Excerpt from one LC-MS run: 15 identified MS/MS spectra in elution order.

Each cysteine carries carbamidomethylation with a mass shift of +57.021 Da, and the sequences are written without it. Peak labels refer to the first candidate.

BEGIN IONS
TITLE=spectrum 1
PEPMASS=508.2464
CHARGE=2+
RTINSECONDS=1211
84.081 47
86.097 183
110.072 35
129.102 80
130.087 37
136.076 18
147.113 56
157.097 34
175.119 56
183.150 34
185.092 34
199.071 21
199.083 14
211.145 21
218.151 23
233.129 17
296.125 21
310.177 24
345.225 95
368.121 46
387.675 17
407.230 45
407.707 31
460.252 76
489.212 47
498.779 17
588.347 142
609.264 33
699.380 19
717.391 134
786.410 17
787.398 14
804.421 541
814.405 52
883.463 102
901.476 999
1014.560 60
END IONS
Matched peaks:
y1 +K: 147.113
y2 +Y: 310.177
y3 +P: 407.230
y6^2+ +HDD: 387.675
b6: 609.264
y1-18: 129.102
y1-17: 130.087
immonium K-17: 84.081
immonium L/I: 86.097
immonium H: 110.072
immonium Y: 136.076
ID: GAIHDDPYK
P(correct): 0.90
Runners-up: nothing close
Further peaks fit a co-eluting peptide: IPSEKDAVR (2+), giving y1 175.119, b2 211.145, y3 345.225, y4 460.252, y5 588.347, y6 717.391, y7 804.421, y8 901.476

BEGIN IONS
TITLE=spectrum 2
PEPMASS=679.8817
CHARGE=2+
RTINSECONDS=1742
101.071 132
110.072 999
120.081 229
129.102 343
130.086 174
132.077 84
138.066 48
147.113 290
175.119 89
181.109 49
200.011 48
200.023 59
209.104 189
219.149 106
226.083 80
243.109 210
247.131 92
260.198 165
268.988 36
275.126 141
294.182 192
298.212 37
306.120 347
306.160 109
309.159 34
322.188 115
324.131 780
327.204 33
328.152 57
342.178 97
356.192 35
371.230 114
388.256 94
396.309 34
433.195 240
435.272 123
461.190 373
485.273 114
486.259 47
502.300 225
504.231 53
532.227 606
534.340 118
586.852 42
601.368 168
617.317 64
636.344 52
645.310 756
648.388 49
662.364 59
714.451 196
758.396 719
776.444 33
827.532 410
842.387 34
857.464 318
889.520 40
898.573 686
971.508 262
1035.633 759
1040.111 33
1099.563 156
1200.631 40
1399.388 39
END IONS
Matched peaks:
y1 +K: 147.113
y2 +L: 260.198
y3 +Q: 388.256
y4 +N: 502.300
y5 +V: 601.368
y6 +I: 714.451
y7 +I: 827.532
y8 +A: 898.573
y9 +H: 1035.633
y10^2+ +H: 586.852
b3 +DAH: 324.131
b4 +H: 461.190
b5 +A: 532.227
b6 +I: 645.310
b7 +I: 758.396
b8 +V: 857.464
b9 +N: 971.508
b9^2+: 486.259
b10 +Q: 1099.563
y1-18: 129.102
y1-17: 130.086
y3-17: 371.230
y4-17: 485.273
b3-18: 306.120
a4: 433.195
a5: 504.231
a6: 617.317
int AH-28: 181.109
int AH: 209.104
int NQ: 243.109
int HH-28: 247.131
int HH: 275.126
int AII: 298.212
int HAI: 322.188
int IVN: 327.204
int VNQ: 342.178
int NQL: 356.192
int HAII: 435.272
immonium Q: 101.071
immonium H: 110.072
ID: DAHHAIIVNQLK
P(correct): 0.99
Runners-up: nothing close
From protein: Valine--tRNA ligase (valS, A0A0B7H1N8) | Protein positions: 128-139

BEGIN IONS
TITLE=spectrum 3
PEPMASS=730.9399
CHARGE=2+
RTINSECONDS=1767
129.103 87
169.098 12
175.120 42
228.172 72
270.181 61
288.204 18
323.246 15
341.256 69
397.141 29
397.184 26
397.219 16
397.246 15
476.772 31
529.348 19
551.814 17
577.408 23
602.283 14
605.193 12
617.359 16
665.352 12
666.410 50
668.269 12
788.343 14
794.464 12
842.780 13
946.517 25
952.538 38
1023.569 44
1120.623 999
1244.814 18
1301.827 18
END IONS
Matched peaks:
y1 +R: 175.120
y2 +I: 288.204
y5 +GAL: 529.348
y6 +H: 666.410
y7 +Q: 794.464
y9 +GT: 952.538
y9^2+: 476.772
y10 +A: 1023.569
y11 +P: 1120.623
y12^2+ +I: 617.359
b2 +VK: 228.172
b3 +I: 341.256
y11-18^2+: 551.814
b3-18: 323.246
int PA: 169.098
ID: VKIPAGTQHGALIR
P(correct): 0.99
Runners-up: nothing close
From protein: Chaperone protein DnaJ (dnaJ, A0A0B7GUY6) | Protein positions: 305-318

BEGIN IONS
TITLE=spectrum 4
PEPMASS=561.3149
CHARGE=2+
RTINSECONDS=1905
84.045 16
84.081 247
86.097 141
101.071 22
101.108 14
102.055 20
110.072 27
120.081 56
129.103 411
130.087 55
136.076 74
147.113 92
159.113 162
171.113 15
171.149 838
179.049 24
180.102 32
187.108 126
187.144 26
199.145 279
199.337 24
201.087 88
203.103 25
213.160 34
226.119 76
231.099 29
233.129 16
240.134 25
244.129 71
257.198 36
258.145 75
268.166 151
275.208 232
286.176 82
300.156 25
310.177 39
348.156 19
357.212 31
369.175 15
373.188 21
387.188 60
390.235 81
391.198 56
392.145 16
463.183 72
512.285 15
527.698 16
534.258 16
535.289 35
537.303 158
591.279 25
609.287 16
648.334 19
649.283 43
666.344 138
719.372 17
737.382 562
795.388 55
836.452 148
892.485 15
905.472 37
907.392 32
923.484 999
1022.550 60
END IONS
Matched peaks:
y1 +K: 147.113
y2 +K: 275.208
y3 +D: 390.235
y4 +F: 537.303
y5 +E: 666.344
y6 +A: 737.382
y7 +V: 836.452
y8 +S: 923.484
y9 +V: 1022.550
b2 +VV: 199.145
b3 +S: 286.176
y1-18: 129.103
y1-17: 130.087
y2-18: 257.198
y5-18: 648.334
y6-18: 719.372
y8-18: 905.472
b3-18: 268.166
a2: 171.149
int VS-28: 159.113
int VA: 171.113
int VS: 187.108
int AE: 201.087
int SVA-18: 240.134
int DK: 244.129
int SVA: 258.145
int VAE: 300.156
int AEF: 348.156
int VSVA: 357.212
int SVAE: 387.188
int FDK: 391.198
int EFD: 392.145
int AEFD: 463.183
immonium E-18: 84.045
immonium K-17: 84.081
immonium K: 101.108
immonium E: 102.055
immonium F: 120.081
ID: VVSVAEFDKK
P(correct): 0.99
Runners-up: nothing close
From protein: Glutamate dehydrogenase (gluD, A0A0B7GUB4) | Protein positions: 238-247

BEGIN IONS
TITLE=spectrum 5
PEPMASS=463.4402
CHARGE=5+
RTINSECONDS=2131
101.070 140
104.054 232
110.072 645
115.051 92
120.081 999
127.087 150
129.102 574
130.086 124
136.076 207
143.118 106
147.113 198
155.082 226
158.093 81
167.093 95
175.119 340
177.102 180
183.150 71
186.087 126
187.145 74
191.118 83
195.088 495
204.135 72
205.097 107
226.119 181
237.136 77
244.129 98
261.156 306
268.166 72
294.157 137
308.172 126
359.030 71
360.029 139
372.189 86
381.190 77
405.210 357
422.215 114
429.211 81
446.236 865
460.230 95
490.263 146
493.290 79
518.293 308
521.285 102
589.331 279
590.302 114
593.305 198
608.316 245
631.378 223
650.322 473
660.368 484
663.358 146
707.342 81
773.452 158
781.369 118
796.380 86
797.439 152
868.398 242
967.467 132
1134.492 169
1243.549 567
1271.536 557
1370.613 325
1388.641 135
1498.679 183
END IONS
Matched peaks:
y1 +R: 175.119
y3 +TE: 405.210
y4 +L: 518.293
y5 +L: 631.378
b2 +HG: 195.088
b11: 1134.492
b13 +HV: 1370.613
b14 +Q: 1498.679
y1-17: 158.093
a2: 167.093
int AHV: 308.172
int NEK: 372.189
immonium Q: 101.070
immonium H: 110.072
ID: HGSNEKDTGHAHVQIALLTER
P(correct): 0.90
Runners-up: nothing close
From protein: Small ribosomal subunit protein uS15 (rpsO, A0A0B7GVZ7) | Protein positions: 15-35
Further peaks fit a co-eluting peptide: GGIGHVSMGFGQNK (3+), giving b2 115.051, y1 147.113, y2 261.156, b5 422.215, y4 446.236, b6 521.285, y5 593.305, b7 608.316, y6 650.322, y7 781.369, b9 796.380, y8 868.398, y9 967.467

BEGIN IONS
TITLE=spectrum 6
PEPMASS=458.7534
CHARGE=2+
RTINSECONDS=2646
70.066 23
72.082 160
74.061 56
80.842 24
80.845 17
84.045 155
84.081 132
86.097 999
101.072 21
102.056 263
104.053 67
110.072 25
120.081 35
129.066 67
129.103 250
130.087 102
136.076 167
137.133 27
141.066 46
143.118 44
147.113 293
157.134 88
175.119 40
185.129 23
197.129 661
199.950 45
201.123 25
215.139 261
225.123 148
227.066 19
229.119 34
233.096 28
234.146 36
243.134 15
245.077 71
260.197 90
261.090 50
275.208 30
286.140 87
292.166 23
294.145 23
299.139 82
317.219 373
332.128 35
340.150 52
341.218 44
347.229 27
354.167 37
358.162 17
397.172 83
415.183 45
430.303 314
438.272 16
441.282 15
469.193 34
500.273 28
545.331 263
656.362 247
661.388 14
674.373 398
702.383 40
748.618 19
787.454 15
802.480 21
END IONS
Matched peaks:
y1 +K: 147.113
y2 +L: 260.197
y3 +G: 317.219
y4 +L: 430.303
y5 +D: 545.331
y6 +E: 674.373
y7 +L: 787.454
b2 +EL: 243.134
y1-18: 129.103
y1-17: 130.087
y6-18: 656.362
b2-18: 225.123
b3-18: 354.167
b4-18: 469.193
a1: 102.056
a2: 215.139
int DL-28: 201.123
int ED-18: 227.066
int DL: 229.119
int ED: 245.077
int DLG: 286.140
int LED-18: 340.150
int LED: 358.162
int EDLG: 415.183
immonium E-18: 84.045
immonium K-17: 84.081
immonium L/I: 86.097
ID: ELEDLGLK
P(correct): 0.99
Runners-up: nothing close
From protein: Peptidase T (pepT, A0A0B7GVF1) | Protein positions: 50-57

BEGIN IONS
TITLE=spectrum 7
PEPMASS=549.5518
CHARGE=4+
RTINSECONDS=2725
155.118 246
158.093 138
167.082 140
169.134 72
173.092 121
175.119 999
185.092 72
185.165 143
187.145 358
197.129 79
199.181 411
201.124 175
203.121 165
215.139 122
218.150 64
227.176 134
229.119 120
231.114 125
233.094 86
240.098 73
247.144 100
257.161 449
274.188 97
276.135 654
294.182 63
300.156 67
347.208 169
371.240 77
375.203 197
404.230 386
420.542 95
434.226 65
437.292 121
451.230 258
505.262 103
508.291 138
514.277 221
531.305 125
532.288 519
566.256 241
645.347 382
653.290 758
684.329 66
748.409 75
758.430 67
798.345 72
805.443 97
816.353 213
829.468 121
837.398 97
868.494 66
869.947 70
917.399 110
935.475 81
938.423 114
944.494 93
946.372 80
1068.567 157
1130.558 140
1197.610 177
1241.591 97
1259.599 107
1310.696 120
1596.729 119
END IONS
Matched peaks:
y3^2+ +LLK: 187.145
y8: 868.494
y10 +AE: 1068.567
y11 +E: 1197.610
y12 +I: 1310.696
y14^2+ +GK: 748.409
y16^2+ +NE: 869.947
y17^2+ +M: 935.475
b2 +II: 227.176
a2: 199.181
ID: IIVMNEGKIEAEGTHAELLK
P(correct): 0.90
Runners-up: nothing close
From protein: ABC transporter ATP-binding protein (FUT82_03055, A0A0B7GZ12) | Protein positions: 534-553

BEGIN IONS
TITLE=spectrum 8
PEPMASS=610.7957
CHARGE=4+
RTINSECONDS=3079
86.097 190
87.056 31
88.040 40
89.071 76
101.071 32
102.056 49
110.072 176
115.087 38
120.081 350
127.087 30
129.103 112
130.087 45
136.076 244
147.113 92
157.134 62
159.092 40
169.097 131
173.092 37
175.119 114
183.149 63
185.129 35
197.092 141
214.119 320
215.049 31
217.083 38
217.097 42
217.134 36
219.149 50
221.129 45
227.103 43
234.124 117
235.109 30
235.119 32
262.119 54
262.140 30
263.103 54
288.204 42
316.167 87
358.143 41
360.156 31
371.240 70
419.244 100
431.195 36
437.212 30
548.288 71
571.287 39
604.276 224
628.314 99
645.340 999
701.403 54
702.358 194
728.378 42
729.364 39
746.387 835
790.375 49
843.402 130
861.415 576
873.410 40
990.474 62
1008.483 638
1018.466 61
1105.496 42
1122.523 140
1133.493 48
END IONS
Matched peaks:
y1 +K: 147.113
y2 +D: 262.140
y7: 873.410
y7^2+: 437.212
y20^3+: 790.375
b18^2+: 1008.483
y1-18: 129.103
y1-17: 130.087
int PFD: 360.156
int PFDA: 431.195
immonium L/I: 86.097
immonium D: 88.040
immonium E: 102.056
immonium H: 110.072
immonium F: 120.081
immonium Y: 136.076
ID: ACPFDAIHIKEDGLPHVDYDK
P(correct): 0.90
Runners-up: nothing close
From protein: Ion-translocating oxidoreductase complex subunit B (rnfB, A0AAE6IX08) | Protein positions: 149-169
Further peaks fit a co-eluting peptide: VNFDTPEMLR (2+), giving y1 175.119, b2 214.119, y2 288.204, y3 419.244, y4 548.288, y5 645.340, y6 746.387, y7 861.415, y9 1122.523

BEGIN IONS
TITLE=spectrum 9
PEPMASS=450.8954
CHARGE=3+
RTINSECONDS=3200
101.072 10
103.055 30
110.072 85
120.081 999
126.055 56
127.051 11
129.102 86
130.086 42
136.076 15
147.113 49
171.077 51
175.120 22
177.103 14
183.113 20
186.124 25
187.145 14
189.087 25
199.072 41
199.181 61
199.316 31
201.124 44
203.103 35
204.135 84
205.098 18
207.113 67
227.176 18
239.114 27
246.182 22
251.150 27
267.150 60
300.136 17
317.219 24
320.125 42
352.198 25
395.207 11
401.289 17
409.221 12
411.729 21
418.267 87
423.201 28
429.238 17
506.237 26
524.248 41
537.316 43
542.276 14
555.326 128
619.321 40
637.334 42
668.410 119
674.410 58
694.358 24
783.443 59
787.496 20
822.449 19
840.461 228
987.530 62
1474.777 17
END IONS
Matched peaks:
y1 +K: 147.113
y2 +G: 204.135
y3 +L: 317.219
y4 +T: 418.267
y5 +H: 555.326
y6 +L: 668.410
y7 +D: 783.443
y8 +G: 840.461
y9 +F: 987.530
y1-18: 129.102
y1-17: 130.086
y2-18: 186.124
y4-17^2+: 201.124
y5-18: 537.316
y8-18: 822.449
y8-18^2+: 411.729
b2-18: 199.072
a2: 189.087
int FG-28: 177.103
int FG: 205.098
int HT: 239.114
int LH: 251.150
int FGD: 320.125
int LHT: 352.198
int HTLG: 409.221
int GDLH: 423.201
immonium H: 110.072
immonium F: 120.081
ID: ESFFGDLHTLGK
P(correct): 0.99
Runners-up: nothing close
From protein: CoA-acylating methylmalonate-semialdehyde dehydrogenase (iolA, A0A0B7GY41) | Protein positions: 458-469

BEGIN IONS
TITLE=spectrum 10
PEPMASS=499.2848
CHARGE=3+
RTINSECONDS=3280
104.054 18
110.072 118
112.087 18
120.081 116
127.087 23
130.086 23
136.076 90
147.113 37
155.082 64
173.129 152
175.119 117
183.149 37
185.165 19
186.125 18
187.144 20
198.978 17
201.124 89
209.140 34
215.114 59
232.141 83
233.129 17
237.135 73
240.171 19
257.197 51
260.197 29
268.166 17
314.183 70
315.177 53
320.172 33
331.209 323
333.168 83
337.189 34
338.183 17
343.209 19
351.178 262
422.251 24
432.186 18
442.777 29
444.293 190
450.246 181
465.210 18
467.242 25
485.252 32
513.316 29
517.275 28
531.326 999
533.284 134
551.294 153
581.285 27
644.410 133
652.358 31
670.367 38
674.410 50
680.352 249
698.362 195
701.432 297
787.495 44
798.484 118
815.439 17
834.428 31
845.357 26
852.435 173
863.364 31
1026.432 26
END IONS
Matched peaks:
y1 +R: 175.119
y2 +G: 232.141
y3 +V: 331.209
y4 +I: 444.293
y5 +S: 531.326
y6 +I: 644.410
y7 +G: 701.432
y8 +P: 798.484
b3 +NVH: 351.178
b4 +V: 450.246
b5 +T: 551.294
b6 +F: 698.362
b8 +PG: 852.435
y2-17: 215.114
y3-17: 314.183
y5-18: 513.316
b3-18: 333.168
b5-18: 533.284
b6-18: 680.352
b8-18: 834.428
b13-18^2+: 652.358
a2: 186.125
a4: 422.251
a6: 670.367
int PG-28: 127.087
int PG: 155.082
int VT-28: 173.129
int VT: 201.124
int VH-28: 209.140
int VH: 237.135
int PGI: 268.166
int HVT-18: 320.172
int HVT: 338.183
int HVTF: 485.252
immonium H: 110.072
immonium R-17: 112.087
immonium F: 120.081
ID: NVHVTFPGISIVGR
P(correct): 0.99
Runners-up: nothing close
From protein: Glycosyltransferase (FUT82_16500, A0A0B7GV18) | Protein positions: 122-135

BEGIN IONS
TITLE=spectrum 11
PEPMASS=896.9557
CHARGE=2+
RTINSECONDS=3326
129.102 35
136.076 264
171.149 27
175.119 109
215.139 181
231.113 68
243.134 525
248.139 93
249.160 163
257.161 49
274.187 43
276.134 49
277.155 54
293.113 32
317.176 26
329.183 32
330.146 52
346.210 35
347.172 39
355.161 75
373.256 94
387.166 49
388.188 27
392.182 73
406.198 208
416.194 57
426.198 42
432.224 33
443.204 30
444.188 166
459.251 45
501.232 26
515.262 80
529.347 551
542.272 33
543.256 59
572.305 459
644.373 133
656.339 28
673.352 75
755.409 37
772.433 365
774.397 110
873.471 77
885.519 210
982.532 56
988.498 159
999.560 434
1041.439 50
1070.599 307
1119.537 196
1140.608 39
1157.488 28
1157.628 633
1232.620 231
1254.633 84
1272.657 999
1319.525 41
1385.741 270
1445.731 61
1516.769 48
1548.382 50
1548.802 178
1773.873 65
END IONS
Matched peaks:
y3 +QAK: 346.210
y5 +PE: 572.305
y6 +T: 673.352
y7 +T: 774.397
y8 +V: 873.471
y9 +D: 988.498
y11 +IM: 1232.620
y14 +GGV: 1445.731
y15 +A: 1516.769
b2 +QF: 276.134
b3 +A: 347.172
y1-18: 129.102
y3-17: 329.183
b3-17: 330.146
b4-17: 387.166
b5-18: 443.204
b5-17: 444.188
b6-18: 542.272
b6-17: 543.256
b7-17: 656.339
a2: 248.139
int PEQ: 355.161
int PEQA: 426.198
ID: QFAGGVIMDVTTPEQAK selected as M+1
P(correct): 0.90
Runners-up: nothing close
Further peaks fit a co-eluting peptide: LEYIDSANIQDGVVVR (2+), giving y1 175.119, b2 243.134, y2 274.187, y3 373.256, b3 406.198, y5 529.347, y6 644.373, y7 772.433, y8 885.519, y9 999.560, y10 1070.599, y11 1157.628, y12 1272.657, y13 1385.741, y14 1548.802

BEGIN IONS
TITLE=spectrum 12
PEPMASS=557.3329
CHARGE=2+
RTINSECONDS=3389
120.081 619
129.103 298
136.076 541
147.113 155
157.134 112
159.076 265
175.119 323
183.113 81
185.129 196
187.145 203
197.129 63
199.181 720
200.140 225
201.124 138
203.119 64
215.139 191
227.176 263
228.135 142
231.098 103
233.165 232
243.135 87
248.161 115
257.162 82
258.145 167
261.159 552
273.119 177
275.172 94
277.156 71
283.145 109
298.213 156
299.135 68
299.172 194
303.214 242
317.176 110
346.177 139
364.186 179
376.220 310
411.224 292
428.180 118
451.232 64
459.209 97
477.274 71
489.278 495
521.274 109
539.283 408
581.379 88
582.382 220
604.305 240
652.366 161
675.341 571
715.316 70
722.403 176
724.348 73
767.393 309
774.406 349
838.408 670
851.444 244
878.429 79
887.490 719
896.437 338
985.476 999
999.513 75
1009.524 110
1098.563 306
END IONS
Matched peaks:
y1 +K: 147.113
y2 +T: 248.161
y3 +Y: 411.224
y6 +SYI: 774.406
y7 +L: 887.490
b2 +LI: 227.176
y1-18: 129.103
a2: 199.181
int LSY-18: 346.177
int LSY: 364.186
int ILSY: 477.274
immonium Y: 136.076
ID: LILSYIYTK
P(correct): 0.99
Runners-up: nothing close
From protein: Tetratricopeptide repeat protein (FUT82_11735, A0A0B7H187) | Protein positions: 76-84
Further peaks fit a co-eluting peptide: GSATEITLEDIYTQK (3+), giving y2 275.172, y3 376.220, y4 539.283, y5 652.366, y6 767.393, y7 896.437, y8 1009.524

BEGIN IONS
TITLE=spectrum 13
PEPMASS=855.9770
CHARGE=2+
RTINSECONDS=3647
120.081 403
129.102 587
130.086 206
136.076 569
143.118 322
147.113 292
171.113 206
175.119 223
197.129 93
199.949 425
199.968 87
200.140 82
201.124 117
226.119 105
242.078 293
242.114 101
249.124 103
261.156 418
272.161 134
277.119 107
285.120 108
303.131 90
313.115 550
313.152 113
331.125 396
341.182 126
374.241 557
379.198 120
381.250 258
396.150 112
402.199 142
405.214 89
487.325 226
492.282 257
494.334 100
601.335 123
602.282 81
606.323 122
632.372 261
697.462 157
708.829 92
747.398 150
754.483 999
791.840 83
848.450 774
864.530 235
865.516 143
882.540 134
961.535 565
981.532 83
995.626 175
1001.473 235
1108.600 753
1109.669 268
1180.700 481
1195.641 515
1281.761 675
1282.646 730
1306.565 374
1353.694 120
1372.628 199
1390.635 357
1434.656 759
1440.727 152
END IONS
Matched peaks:
y1 +K: 147.113
y2 +N: 261.156
y3 +I: 374.241
y4 +I: 487.325
y6 +PL: 697.462
y7 +G: 754.483
y8 +Q: 882.540
y9 +L: 995.626
y10 +N: 1109.669
y11 +A: 1180.700
y12 +T: 1281.761
b4: 331.125
b7 +VTA: 602.282
y1-18: 129.102
y1-17: 130.086
y8-17: 865.516
y12-18^2+: 632.372
b3-18: 242.078
b4-18: 313.115
a4: 303.131
int GPLI: 381.250
ID: DGSAVTANLQGPLIINK
P(correct): 0.99
Runners-up: nothing close
From protein: Flagellar assembly factor FliW (fliW, A0A0B7GXC3) | Protein positions: 100-116
Further peaks fit a co-eluting peptide: AVTSASSFITDTVSAVR (2+), giving b2 171.113, y1 175.119, b3 272.161, y7 747.398, y8 848.450, y9 961.535, y10 1108.600, y11 1195.641, y13 1353.694, y14 1440.727

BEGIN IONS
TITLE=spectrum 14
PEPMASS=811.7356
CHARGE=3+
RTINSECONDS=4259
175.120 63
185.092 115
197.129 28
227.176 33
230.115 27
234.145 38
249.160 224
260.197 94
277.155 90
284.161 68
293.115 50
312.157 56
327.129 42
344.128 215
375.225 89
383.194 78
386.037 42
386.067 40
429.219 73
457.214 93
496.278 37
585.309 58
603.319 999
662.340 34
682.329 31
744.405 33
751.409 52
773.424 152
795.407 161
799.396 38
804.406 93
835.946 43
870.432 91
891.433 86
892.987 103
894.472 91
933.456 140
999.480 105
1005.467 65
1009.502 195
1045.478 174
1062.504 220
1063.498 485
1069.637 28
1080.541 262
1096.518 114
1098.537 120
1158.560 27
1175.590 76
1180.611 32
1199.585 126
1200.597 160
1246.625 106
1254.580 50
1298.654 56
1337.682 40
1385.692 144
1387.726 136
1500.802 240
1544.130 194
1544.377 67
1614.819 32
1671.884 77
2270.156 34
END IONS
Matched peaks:
y2 +LK: 260.197
y3 +D: 375.225
y5 +PM: 603.319
y7 +GI: 773.424
y8 +C: 933.456
y9 +Y: 1096.518
y11 +SA: 1254.580
b6: 682.329
b7 +I: 795.407
b8 +V: 894.472
b9 +D: 1009.502
b10 +A: 1080.541
b13 +VSA: 1337.682
y5-18: 585.309
y20-18^2+: 1062.504
int PMD: 344.128
int IPMD: 457.214
ID: KYGMTTIVDAVSAYCGIPMDLK
P(correct): 0.99
Runners-up: nothing close
From protein: 2-aminoethylphosphonate--pyruvate transaminase (FUT82_08635, A0A0B7GPP9) | Protein positions: 407-428
Further peaks fit a co-eluting peptide: LYENTQANLSVTVEAHVEAESK (3+), giving y2 234.145, b2 277.155, y6 662.340, y7 799.396, y8 870.432, y9 999.480, y10 1098.537, y11 1199.585, y12 1298.654, y13 1385.692

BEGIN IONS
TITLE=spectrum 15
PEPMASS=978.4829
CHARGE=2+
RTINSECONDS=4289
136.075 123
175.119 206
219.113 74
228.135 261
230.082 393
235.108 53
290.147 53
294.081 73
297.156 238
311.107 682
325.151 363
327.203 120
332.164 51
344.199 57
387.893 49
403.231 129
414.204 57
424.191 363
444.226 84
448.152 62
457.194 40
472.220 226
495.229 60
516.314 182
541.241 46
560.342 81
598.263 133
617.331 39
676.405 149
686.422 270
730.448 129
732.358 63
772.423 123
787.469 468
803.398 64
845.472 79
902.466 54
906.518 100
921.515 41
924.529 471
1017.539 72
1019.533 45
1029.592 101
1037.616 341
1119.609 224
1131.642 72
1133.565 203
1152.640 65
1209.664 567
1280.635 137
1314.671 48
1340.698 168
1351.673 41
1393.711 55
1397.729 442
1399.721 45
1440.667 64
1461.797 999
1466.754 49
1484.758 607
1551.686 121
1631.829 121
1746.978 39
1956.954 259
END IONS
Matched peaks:
y1 +R: 175.119
y2 +D: 290.147
y3 +L: 403.231
y4 +I: 516.314
y6 +GI: 686.422
y7 +T: 787.469
y8 +H: 924.529
y9 +L: 1037.616
y10 +D: 1152.640
y11 +G: 1209.664
y12 +M: 1340.698
y13 +G: 1397.729
y14 +S: 1484.758
y15 +F: 1631.829
b3 +[-17.0265]-QNV: 325.151
b4 +F: 472.220
b14: 1440.667
y8-18: 906.518
y14-18: 1466.754
b5-18: 541.241
b6-18: 598.263
a3: 297.156
a4: 444.226
int FS: 235.108
ID: [-17.0265]-QNVFSGMGDLHTGIILDR
P(correct): 0.90
Runners-up: nothing close
From protein: Elongation factor G (fusA, A0A0B7GUM4) | Protein positions: 439-456

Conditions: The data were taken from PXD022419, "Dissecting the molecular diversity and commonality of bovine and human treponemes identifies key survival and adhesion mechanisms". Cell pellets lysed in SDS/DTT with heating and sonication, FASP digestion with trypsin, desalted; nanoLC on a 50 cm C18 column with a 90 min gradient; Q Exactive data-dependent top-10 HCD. Conditions of this sample: organism: Treponema phagedenis; material: cell pellet. Proteolysis was carried out with trypsin. Instrument = Q Exactive.